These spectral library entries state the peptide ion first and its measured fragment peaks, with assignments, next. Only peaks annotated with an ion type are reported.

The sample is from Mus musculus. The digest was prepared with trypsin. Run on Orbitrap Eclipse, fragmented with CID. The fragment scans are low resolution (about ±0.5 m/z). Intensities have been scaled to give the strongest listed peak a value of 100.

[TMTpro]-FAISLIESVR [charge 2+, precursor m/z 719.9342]
987.57|100 "y9"
1078.57|67 "b7"
452.31|55 "b1"
836.53|51 "b5"
916.50|45 "y8"
803.58|44 "y7"
949.65|44 "b6"
710.82|42 "precursor-H2O²⁺"
523.41|40 "b2"
361.24|39 "y3"
1246.63|25 "b9-H2O"
424.39|25 "a1"
636.44|21 "b3"
818.68|18 "b5-H2O"
490.23|11 "y4"
695.47|10 "a4"
1264.66|10 "b9"
988.77|9 "y9+i"
Certainty: 0.99